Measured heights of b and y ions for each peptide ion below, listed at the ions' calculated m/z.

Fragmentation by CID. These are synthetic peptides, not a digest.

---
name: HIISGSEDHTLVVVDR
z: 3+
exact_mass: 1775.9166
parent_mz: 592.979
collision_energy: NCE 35
productMz: [175.119, 251.150, 290.146, 364.234, 389.214, 451.266, 469.775, 488.283, 508.288, 527.288, 539.252, 587.351, 645.328, 663.836, 694.862, 700.435, 707.352, 724.362, 744.396, 763.894, 801.483, 820.436, 839.389, 938.542, 1053.569]
intensity: [2, 21, 1, 4, 4, 1, 5, 14, 2, 4, 15, 40, 8, 5, 4, 13, 15, 4, 1, 100, 14, 21, 6, 2, 1]
annotation: ["y1", "b2", "y2", "b3", "y3", "b4", "y8(2+)", "y4", "b5", "y9(2+)", "b10(2+)", "y5", "b12(2+)", "y12(2+)", "b13(2+)", "y6", "y13(2+)", "b7", "b14(2+)", "y14(2+)", "y7", "y15(2+)", "b8", "y8", "y9"]

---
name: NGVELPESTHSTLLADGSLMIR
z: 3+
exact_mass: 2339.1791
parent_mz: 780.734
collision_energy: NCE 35
productMz: [271.140, 288.203, 400.183, 419.243, 488.268, 513.267, 532.328, 610.320, 619.360, 626.794, 676.381, 683.336, 707.380, 739.878, 757.903, 791.408, 801.419, 826.394, 832.910, 861.421, 862.445, 865.941, 904.937, 914.467, 961.479, 971.009, 975.529, 1026.999, 1035.530, 1083.541, 1085.065, 1088.613, 1113.575]
intensity: [5, 2, 3, 5, 1, 5, 5, 2, 5, 2, 15, 10, 3, 19, 4, 13, 3, 2, 15, 10, 18, 1, 14, 59, 8, 19, 9, 19, 100, 11, 4, 1, 2]
annotation: ["b3", "y2", "b4", "y3", "y9(2+)", "b5", "y4", "b6", "y5", "b12(2+)", "y6", "b13(2+)", "y13(2+)", "b14(2+)", "y14(2+)", "y7", "y15(2+)", "b8", "b16(2+)", "b17(2+)", "y8", "y16(2+)", "b18(2+)", "y17(2+)", "b19(2+)", "y18(2+)", "y9", "b20(2+)", "y19(2+)", "b21(2+)", "y20(2+)", "y10", "y21(2+)"]

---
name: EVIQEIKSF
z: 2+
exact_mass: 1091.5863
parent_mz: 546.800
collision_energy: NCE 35
productMz: [166.086, 229.118, 253.118, 342.202, 376.203, 381.213, 420.745, 432.745, 464.261, 470.261, 482.279, 494.297, 599.304, 623.340, 712.388, 751.398, 840.483, 864.483, 927.515]
intensity: [13, 15, 63, 9, 17, 100, 2, 51, 6, 6, 2, 38, 14, 47, 59, 50, 39, 32, 29]
annotation: ["y1", "b2", "y2", "b3", "y6(2+)", "y3", "b7(2+)", "y7(2+)", "b8(2+)", "b4", "y8(2+)", "y4", "b5", "y5", "b6", "y6", "b7", "y7", "b8"]

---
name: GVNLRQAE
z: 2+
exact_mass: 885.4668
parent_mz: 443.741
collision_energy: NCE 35
productMz: [148.060, 157.097, 219.098, 271.140, 308.674, 334.696, 347.156, 365.696, 370.214, 384.224, 415.230, 503.257, 540.325, 616.341, 668.384, 730.384, 739.421]
intensity: [33, 21, 17, 26, 2, 2, 19, 94, 46, 20, 10, 60, 26, 34, 29, 100, 90]
annotation: ["y1", "b2", "y2", "b3", "y5(2+)", "b6(2+)", "y3", "y6(2+)", "b7(2+)", "b4", "y7(2+)", "y4", "b5", "y5", "b6", "y6", "b7"]

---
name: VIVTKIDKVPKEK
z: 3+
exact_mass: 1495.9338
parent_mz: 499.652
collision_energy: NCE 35
productMz: [213.160, 276.155, 300.689, 312.228, 364.737, 404.250, 413.276, 422.250, 478.792, 542.840, 593.364, 600.372, 611.400, 642.898, 675.921, 699.440, 769.482, 897.577]
intensity: [11, 1, 2, 1, 5, 1, 2, 3, 3, 4, 20, 3, 1, 100, 3, 18, 3, 1]
annotation: ["b2", "y2", "y5(2+)", "b3", "y6(2+)", "y3", "b4", "y7(2+)", "y8(2+)", "y9(2+)", "y10(2+)", "y5", "b11(2+)", "y11(2+)", "b12(2+)", "y12(2+)", "b7", "b8"]

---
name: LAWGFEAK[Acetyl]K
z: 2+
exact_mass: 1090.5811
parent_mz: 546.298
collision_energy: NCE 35
productMz: [185.128, 317.218, 371.208, 388.255, 428.229, 454.237, 489.756, 517.298, 575.298, 664.366, 704.340, 721.388, 775.377, 907.467, 945.483, 978.504]
intensity: [6, 3, 7, 5, 10, 100, 4, 12, 4, 14, 3, 32, 3, 31, 12, 3]
annotation: ["b2", "y2", "b3", "y3", "b4", "y7(2+)", "y8(2+)", "y4", "b5", "y5", "b6", "y6", "b7", "y7", "b8", "y8"]

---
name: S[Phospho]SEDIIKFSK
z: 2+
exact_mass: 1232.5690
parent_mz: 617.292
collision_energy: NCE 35
productMz: [234.145, 255.038, 311.700, 381.213, 384.080, 425.755, 427.189, 490.277, 499.107, 500.723, 509.308, 533.793, 544.239, 622.392, 725.275, 735.476, 850.503, 853.370, 979.546, 1000.439, 1066.578, 1087.471]
intensity: [17, 3, 1, 75, 14, 16, 6, 38, 37, 7, 81, 100, 16, 28, 13, 47, 63, 4, 4, 18, 1, 10]
annotation: ["y2", "b2", "y5(2+)", "y3", "b3", "y7(2+)", "b7(2+)", "y8(2+)", "b4", "b8(2+)", "y4", "y9(2+)", "b9(2+)", "y5", "b6", "y6", "y7", "b7", "y8", "b8", "y9", "b9"]

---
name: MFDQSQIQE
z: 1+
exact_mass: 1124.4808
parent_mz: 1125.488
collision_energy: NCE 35
productMz: [517.262, 609.234, 732.352, 737.292, 850.376, 978.435]
intensity: [2, 5, 1, 28, 100, 60]
annotation: ["y4", "b5", "y6", "b6", "b7", "b8"]

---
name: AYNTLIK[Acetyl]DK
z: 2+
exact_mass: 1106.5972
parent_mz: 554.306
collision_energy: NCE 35
productMz: [235.108, 262.140, 349.151, 423.740, 432.245, 437.256, 450.198, 481.253, 518.787, 545.329, 563.282, 658.413, 676.366, 759.461, 846.472, 873.504, 961.499]
intensity: [4, 3, 2, 2, 10, 3, 3, 2, 6, 100, 4, 8, 5, 6, 2, 11, 3]
annotation: ["b2", "y2", "b3", "b7(2+)", "y3", "y7(2+)", "b4", "b8(2+)", "y8(2+)", "y4", "b5", "y5", "b6", "y6", "b7", "y7", "b8"]

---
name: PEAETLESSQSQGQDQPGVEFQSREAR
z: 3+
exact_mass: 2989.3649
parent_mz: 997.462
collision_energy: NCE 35
productMz: [298.140, 373.699, 375.199, 427.182, 447.233, 511.754, 528.230, 561.289, 589.799, 638.326, 641.314, 702.355, 759.868, 770.357, 823.898, 852.408, 857.389, 893.459, 916.438, 944.421, 959.954, 1023.983, 1067.499, 1072.479, 1111.015, 1159.511, 1175.536, 1178.591, 1232.078, 1275.644, 1282.602, 1287.570, 1344.591, 1347.124, 1373.115, 1382.642, 1403.703, 1408.634, 1447.163, 1472.650, 1587.677, 1715.735, 1968.878]
intensity: [4, 1, 1, 11, 7, 14, 4, 1, 7, 87, 10, 67, 17, 13, 6, 30, 6, 1, 21, 4, 48, 13, 50, 5, 100, 5, 97, 3, 51, 2, 78, 5, 3, 30, 5, 85, 14, 3, 10, 4, 16, 10, 3]
annotation: ["b3", "y6(2+)", "y3", "b4", "y7(2+)", "y8(2+)", "b5", "y9(2+)", "y10(2+)", "y11(2+)", "b6", "y12(2+)", "y13(2+)", "b7", "y14(2+)", "y15(2+)", "b8", "y7", "y16(2+)", "b9", "y17(2+)", "y18(2+)", "y19(2+)", "b10", "y20(2+)", "b11", "y21(2+)", "y10", "y22(2+)", "y11", "y23(2+)", "b12", "b13", "y24(2+)", "b25(2+)", "y25(2+)", "y12", "b26(2+)", "y26(2+)", "b14", "b15", "b16", "b19"]

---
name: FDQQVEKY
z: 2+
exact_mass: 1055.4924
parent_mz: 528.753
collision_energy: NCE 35
productMz: [182.081, 263.103, 310.176, 391.161, 397.706, 438.217, 439.219, 455.219, 519.220, 538.287, 618.288, 666.346, 747.331, 794.404, 875.426, 909.431]
intensity: [39, 30, 82, 17, 18, 13, 60, 2, 43, 31, 65, 32, 100, 51, 66, 16]
annotation: ["y1", "b2", "y2", "b3", "y6(2+)", "b7(2+)", "y3", "y7(2+)", "b4", "y4", "b5", "y5", "b6", "y6", "b7", "y7"]

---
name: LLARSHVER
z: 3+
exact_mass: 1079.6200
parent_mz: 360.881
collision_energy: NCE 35
productMz: [175.119, 227.175, 304.162, 339.706, 389.240, 392.215, 403.230, 427.733, 454.314, 484.275]
intensity: [3, 6, 3, 7, 1, 2, 6, 100, 1, 34]
annotation: ["y1", "b2", "y2", "b6(2+)", "b7(2+)", "y6(2+)", "y3", "y7(2+)", "b4", "y8(2+)"]